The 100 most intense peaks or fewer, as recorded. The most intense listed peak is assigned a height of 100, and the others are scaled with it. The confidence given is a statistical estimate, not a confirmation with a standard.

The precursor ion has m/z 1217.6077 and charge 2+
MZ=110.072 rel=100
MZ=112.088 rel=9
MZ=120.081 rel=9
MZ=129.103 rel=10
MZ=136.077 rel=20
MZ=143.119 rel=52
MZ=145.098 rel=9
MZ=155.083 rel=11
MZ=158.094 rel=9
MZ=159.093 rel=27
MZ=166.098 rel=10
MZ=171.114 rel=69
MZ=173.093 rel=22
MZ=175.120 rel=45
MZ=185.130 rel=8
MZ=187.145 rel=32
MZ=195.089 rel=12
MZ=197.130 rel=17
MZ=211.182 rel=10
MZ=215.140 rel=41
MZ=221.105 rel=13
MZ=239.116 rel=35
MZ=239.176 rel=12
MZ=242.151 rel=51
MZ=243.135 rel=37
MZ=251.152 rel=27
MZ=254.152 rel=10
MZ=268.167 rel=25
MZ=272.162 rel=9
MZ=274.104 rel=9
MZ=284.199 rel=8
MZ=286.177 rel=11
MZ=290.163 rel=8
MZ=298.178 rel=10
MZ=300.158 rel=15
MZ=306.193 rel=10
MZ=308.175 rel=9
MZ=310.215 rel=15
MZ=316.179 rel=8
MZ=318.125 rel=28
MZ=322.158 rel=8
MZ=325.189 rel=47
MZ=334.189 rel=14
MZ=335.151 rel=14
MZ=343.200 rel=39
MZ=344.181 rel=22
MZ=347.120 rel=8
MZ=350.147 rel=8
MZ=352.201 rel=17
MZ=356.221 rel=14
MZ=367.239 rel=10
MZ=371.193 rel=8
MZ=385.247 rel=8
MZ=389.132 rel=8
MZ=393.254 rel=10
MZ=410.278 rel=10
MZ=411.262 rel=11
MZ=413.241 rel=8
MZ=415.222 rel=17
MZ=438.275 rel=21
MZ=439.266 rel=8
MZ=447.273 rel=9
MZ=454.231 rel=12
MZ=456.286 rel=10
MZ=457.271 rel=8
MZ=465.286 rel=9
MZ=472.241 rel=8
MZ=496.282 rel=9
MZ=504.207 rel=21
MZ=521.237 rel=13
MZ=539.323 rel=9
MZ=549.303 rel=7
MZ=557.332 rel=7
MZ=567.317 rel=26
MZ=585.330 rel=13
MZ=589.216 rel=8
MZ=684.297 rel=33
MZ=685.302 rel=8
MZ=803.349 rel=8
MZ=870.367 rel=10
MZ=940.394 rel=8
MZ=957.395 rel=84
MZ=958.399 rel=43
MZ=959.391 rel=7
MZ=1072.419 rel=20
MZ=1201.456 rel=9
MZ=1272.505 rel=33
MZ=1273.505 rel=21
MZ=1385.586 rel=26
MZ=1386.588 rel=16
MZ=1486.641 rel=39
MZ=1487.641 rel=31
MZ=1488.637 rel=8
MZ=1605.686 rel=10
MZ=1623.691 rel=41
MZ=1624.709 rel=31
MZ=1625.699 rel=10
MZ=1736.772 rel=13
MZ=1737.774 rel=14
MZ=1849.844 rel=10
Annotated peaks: 175.120 is y_1 +R, 335.151 is y_2 +C(+57.02), 521.237 is y_3 +W, 684.297 is y_4 +Y, 870.367 is y_6 +GE, 957.395 is y_7 +S, 1072.419 is y_8 +D, 1201.456 is y_9 +E, 1272.505 is y_10 +A, 1385.586 is y_11 +I, 1486.641 is y_12 +T, 1623.691 is y_13 +H, 1736.772 is y_14 +L, 1849.844 is y_15 +L, 171.114 is b_2 +GL, 242.151 is b_3 +A, 343.200 is b_4 +T, 456.286 is b_5 +L, 585.330 is b_6 +E, 158.094 is y_1-NH3, 318.125 is y_2-NH3, 504.207 is y_3-NH3, 1605.686 is y_13-H2O, 803.349 is y_13-H2O²⁺, 325.189 is b_4-H2O, 438.275 is b_5-H2O, 567.317 is b_6-H2O, 143.119 is a_2, 557.332 is a_6, 145.098 is AT-CO internal, 155.083 is AT-H2O internal, 173.093 is AT internal, 185.130 is LA internal, 187.145 is TL-CO internal, 197.130 is TL-H2O internal, 215.140 is TL internal, 221.105 is HT-H2O internal, 239.116 is HT internal, 243.135 is LE internal, 251.152 is LH internal, 268.167 is LAT-H2O internal, 274.104 is SGE internal, 286.177 is LAT internal, 334.189 is LHT-H2O internal, 347.120 is WC(+57.02) internal, 352.201 is LHT internal, 356.221 is LEL internal, 389.132 is EDSG internal, 415.222 is ATLE internal, 457.271 is TLEL internal, 465.286 is LLHT internal, 110.072 is imm H, 112.088 is imm R-NH3, 136.077 is imm Y, 159.093 is imm W, 685.302 is y_4+i, 958.399 is y_7+i, 1273.505 is y_10+i, 1386.588 is y_11+i, 1487.641 is y_12+i, 1488.637 is y_12+2i, 1737.774 is y_14+i
Shortlist:
* GLATLELLHTIAEDSGEYWC(+57.02)R [very strong]
Formula: C107H164N28O35S
Calculated monoisotopic mass: 2433.1635 Da
Precursor error: +15.4 ppm
Explained intensity: 79%
Backbone bonds with an ion: 18 of 20
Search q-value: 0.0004
Organism: Clonorchis sinensis
Observed mass: 2433.201 Da

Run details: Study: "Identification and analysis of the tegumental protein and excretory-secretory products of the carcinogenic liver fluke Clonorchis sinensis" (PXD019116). The study's record names Rattus norvegicus and Clonorchis sinensis. Recorded for this sample: time: adult stage. Cleaved with trypsin. Spectra were acquired on LTQ Orbitrap Elite.